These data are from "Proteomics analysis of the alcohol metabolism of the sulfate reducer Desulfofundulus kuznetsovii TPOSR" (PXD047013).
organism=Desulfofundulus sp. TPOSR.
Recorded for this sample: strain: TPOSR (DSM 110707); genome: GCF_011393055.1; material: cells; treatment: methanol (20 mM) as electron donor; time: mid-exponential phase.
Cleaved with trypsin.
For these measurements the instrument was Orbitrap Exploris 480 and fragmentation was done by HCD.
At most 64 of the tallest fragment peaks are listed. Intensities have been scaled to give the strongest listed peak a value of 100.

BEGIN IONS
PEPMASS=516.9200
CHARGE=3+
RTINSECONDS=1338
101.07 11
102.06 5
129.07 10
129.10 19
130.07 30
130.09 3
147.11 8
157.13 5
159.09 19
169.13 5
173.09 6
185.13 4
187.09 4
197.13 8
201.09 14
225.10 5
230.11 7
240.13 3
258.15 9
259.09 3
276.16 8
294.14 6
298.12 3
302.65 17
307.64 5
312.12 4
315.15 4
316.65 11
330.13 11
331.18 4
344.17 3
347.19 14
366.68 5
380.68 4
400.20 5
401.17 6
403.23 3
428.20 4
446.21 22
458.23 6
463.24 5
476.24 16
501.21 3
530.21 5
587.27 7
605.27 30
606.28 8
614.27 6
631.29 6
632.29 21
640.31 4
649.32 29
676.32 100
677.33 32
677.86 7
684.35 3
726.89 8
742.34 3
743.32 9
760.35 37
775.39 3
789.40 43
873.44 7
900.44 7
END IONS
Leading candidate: KMADWQIAEEAEK
Confidence in the match: very strong, 99%
Could also be: none in contention
PTMs: none; Calculated mass: 1547.7290 Da; Share of listed intensity explained: 66%; Backbone bonds with an ion: 9 of 12; Specificity: one end was not made by the enzyme
Interpreted peaks: y6 = 676.32 | y7 = 789.40 | b6 = 760.35 | b4 = 446.21 | b5 = 632.29 | y1-H2O = 129.10 | Imm-W = 159.09 | y4 = 476.24 | y3 = 347.19 | internal-AE = 201.09 | b5^2 = 316.65 | internal-AEE = 330.13 | Imm-Q = 101.07 | b6-NH3 = 743.32 | y2-H2O = 258.15 | y1 = 147.11 | y2 = 276.16 | y5-H2O = 587.27 | b7 = 873.44 | y8-NH3 = 900.44 | internal-AEEA = 401.17 | b5-H2O = 614.27 | internal-AE-CO = 173.09 | y4-H2O = 458.23 | y5-H2O^2 = 294.14 | Imm-E = 102.06 | b5-H2O^2 = 307.64 | internal-IA-CO = 157.13 | internal-WQ = 315.15 | b3 = 331.18 | b6^2 = 380.68 | b4-H2O = 428.20 | internal-IA = 185.13 | internal-AEE-H2O = 312.12 | internal-ADWQ = 501.21 | y1-NH3 = 130.09 | b6-H2O = 742.34 | internal-EE = 259.09